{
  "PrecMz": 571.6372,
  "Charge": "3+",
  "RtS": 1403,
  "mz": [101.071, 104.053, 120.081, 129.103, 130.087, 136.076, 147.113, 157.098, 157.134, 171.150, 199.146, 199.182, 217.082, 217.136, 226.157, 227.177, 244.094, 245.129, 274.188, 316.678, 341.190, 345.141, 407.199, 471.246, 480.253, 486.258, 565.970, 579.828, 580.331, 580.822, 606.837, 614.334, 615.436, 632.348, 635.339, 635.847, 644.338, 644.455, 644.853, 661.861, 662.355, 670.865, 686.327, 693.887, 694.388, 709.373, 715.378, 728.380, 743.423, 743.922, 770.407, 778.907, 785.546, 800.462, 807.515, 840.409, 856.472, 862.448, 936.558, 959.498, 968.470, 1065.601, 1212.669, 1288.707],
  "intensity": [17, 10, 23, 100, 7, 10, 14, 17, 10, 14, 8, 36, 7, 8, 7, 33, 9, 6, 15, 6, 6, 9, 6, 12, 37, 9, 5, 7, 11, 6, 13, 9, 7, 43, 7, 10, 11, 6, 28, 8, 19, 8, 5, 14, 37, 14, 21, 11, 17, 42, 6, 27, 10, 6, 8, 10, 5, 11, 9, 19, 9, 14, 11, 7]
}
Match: GVTDQFEEYAKLGKK 99%
Modified residues: none
Formula: C77H121N19O25
Theoretical neutral mass: 1711.8781 Da
Matched intensity: 35%
Cleavages seen: 9 of 14
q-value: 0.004
Source protein: Lon protease (lon, A0A8S0WDQ5)
Organism: Acididesulfobacillus acetoxydans
Residues the ladder does not order: G1-V2, A10-K14
Ion assignments: 129.103 = a2, 778.907 = y13(2+), 120.081 = imm(F), 662.355 = y11-NH3(2+), 157.098 = b2, 101.071 = imm(Q), 147.113 = y1, 1065.601 = y9, 606.837 = y10(2+), 728.380 = y12(2+), 1212.669 = y10, 136.076 = imm(Y), 345.141 = int(TDQ), 936.558 = y8, 670.865 = y11(2+), 807.515 = y7, 661.861 = y11-H2O(2+), 130.087 = y1-NH3, 644.455 = y6
Apparently also in the isolation window: FGYKNVMQIPKMEK (3+), giving 407.199 = y3, 632.348 = y5, 709.373 = b6, 840.409 = b7, 968.470 = b8

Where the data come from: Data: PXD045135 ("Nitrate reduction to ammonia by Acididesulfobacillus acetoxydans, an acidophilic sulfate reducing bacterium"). The sample derives from Acididesulfobacillus acetoxydans. Conditions of this sample: strain: DSM 29876; material: cells; medium: anoxic basal medium with glycerol and yeast extract; time: mid-exponential phase; treatment: sulfate as electron acceptor (20 mM sulfate). Proteolysis: trypsin. The measurements used Orbitrap Exploris 480 as the mass spectrometer and HCD for fragmentation.